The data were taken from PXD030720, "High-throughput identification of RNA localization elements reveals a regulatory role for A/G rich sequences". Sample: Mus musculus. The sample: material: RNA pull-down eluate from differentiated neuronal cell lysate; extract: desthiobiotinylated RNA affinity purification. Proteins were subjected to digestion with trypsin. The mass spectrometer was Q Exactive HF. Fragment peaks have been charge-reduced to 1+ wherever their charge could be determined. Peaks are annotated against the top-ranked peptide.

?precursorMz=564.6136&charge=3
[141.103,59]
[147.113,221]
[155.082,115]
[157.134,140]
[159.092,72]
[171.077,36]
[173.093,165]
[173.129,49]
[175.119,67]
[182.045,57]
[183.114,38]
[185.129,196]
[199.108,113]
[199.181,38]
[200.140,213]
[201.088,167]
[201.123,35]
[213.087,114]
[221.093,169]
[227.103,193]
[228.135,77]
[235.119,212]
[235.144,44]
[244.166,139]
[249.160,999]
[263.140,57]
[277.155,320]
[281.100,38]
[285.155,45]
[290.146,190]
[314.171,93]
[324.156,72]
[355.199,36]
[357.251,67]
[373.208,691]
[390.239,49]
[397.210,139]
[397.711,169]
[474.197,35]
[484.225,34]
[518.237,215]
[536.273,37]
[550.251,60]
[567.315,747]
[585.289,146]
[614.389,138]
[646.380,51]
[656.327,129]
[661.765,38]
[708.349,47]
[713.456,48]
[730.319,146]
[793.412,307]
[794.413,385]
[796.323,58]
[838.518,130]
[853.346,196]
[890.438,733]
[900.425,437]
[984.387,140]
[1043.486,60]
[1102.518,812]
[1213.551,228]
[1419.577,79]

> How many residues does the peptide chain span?
15 residues in total.

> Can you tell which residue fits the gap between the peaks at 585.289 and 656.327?
It works out to 71.038, which fits alanine (A) (residue mass 71.037).

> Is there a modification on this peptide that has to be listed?
No reportable modification.

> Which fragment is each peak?
147.113 -> y1+ +K; 373.208 -> y3+ +PE; 585.289 -> y5+ +PD; 656.327 -> y6+ +A; 890.438 -> y8+ +PH; 1102.518 -> y10+ +PD; 708.349 -> y13++ +LAE; 277.155 -> b2+ +YI; 390.239 -> b3+ +L; 355.199 -> y3-H2O+; 1213.551 -> y11-H2O+; 249.160 -> a2+; 314.171 -> internal LAE; 518.237 -> internal PDPHA

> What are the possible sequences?
#1 YILAEPDPHAPDPEK (high, 99%)